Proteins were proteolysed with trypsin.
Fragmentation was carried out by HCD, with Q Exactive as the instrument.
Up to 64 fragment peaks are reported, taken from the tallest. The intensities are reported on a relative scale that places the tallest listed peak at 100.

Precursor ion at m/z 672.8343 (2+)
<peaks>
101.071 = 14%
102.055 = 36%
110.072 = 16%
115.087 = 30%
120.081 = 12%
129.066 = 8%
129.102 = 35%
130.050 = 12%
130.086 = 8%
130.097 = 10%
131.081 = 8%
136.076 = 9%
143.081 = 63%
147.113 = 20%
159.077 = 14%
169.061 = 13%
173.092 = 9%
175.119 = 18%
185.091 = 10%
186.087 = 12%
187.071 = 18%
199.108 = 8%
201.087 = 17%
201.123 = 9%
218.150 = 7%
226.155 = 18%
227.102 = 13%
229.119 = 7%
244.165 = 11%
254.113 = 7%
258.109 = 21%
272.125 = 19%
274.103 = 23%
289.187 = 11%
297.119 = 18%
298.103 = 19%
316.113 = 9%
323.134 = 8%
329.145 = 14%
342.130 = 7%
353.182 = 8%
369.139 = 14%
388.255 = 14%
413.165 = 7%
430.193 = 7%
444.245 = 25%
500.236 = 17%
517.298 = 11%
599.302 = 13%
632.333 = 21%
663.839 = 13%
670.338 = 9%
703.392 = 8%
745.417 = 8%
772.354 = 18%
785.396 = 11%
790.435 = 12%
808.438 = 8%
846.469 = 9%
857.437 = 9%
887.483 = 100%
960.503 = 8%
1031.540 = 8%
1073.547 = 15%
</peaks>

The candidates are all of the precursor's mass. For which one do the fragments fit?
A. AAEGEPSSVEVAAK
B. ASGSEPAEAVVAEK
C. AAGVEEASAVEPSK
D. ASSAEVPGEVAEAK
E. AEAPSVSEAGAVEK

Best fit: A
The matched b and y ions number 13 for A, 3 for B, 2 for C, 4 for D and 4 for E.

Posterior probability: 99%
Fragment annotation:
y1	147.113
y2	218.150
y3	289.187
y4	388.255
y5	517.298
y7	703.392
y8	790.435
y9	887.483
y9++	444.245
y11	1073.547
b2	143.081
b3	272.125
b4	329.145
y1-H2O	129.102
y1-NH3	130.086
y2-NH3	201.123
b3-H2O	254.113
a2	115.087
internal AEG	258.109
internal EGE-H2O	298.103
internal EGE	316.113
internal EGEP	413.165
internal PSSVE	500.236
internal PSSVEV	599.302
immonium E	102.055